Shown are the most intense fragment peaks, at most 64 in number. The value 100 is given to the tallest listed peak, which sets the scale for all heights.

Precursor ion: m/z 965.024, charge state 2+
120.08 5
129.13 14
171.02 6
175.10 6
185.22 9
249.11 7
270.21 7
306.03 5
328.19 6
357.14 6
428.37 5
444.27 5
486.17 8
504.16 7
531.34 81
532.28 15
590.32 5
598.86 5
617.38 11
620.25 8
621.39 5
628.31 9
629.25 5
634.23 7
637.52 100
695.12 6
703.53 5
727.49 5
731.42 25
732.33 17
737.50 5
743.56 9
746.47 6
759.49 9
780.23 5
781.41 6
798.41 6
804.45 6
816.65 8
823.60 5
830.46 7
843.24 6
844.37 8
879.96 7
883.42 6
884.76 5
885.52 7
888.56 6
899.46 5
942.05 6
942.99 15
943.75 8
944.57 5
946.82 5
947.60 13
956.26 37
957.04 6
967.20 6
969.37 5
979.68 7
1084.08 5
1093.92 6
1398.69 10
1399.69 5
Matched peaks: 171.02 b2+, 175.10 y1+, 270.21 b3+, 328.19 y3-NH3+, 428.37 b5+, 444.27 y4+, 531.34 y5+, 532.28 y5+ M+1, 628.31 a7+ or y6-H2O+, 637.52 y12++, 695.12 y13++, 727.49 b8+, 743.56 b15++, 759.49 y7+, 830.46 y16++, 879.96 y17++, 885.52 b10+, 888.56 y8+, 956.26 p-H2O++, 1398.69 b14+, 1399.69 b14+ M+1
ID: GLVTGLDATGRELDSVLGR
Estimated probability: 99%
PTMs: none
Cleavages seen: 12 of 18
Source protein: Protein GrpE (grpE, A0ABU5LU01)
Observed mass: 1928.033 Da

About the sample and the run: The study covers Rhizobium sp. Leaf68 and Sphingomonas sp. Leaf257. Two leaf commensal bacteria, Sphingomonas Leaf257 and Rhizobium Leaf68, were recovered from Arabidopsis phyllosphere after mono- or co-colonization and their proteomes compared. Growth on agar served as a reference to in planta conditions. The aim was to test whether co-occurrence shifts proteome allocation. Proteolytic enzyme: trypsin. Instrument = Orbitrap Fusion; fragmentation = HCD. MS2 resolution: low (0.5 m/z tolerance).